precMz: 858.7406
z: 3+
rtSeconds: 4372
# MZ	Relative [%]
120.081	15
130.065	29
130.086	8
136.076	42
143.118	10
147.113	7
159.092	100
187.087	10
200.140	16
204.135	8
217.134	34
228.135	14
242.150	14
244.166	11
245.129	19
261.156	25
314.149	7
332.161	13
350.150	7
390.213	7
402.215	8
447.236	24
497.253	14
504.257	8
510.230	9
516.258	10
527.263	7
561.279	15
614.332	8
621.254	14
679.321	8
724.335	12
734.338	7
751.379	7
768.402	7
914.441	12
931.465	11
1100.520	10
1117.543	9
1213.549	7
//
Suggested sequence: LGGNGQLQYWPFSSSDLYNWKN - good
Mods: none | Elemental formula: C119H164N30O35 | Calculated monoisotopic mass: 2573.1975 Da | Mass error: +0.9 ppm | Bond coverage: 9 of 21 | Precursor neutral mass: 2573.200 Da
Assignments:
120.081	imm F
136.076	imm Y
143.118	a2
159.092	imm W
200.140	a3
217.134	internal-PF-CO
228.135	b3
242.150	internal-QL
245.129	internal-PF
261.156	y2
314.149	internal-PFS-H2O
332.161	internal-PFS
350.150	internal-YW
447.236	y3
510.230	b6-NH3
527.263	b6
561.279	y4
621.254	internal-PFSSSD
751.379	b8-NH3
768.402	b8
914.441	b9-NH3
931.465	b9
1100.520	b10-NH3
1117.543	b10
1213.549	y10

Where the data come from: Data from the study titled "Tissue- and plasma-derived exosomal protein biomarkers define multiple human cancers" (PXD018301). Species in the dataset: Homo sapiens and Mus musculus. Conditions of this sample: strain: AsPC-1 (pancreatic cancer cell line); material: exosomes from cell culture supernatant; extract: sequential ultracentrifugation, tryptic digest. Proteolysis: trypsin. MS/MS fragmentation: HCD.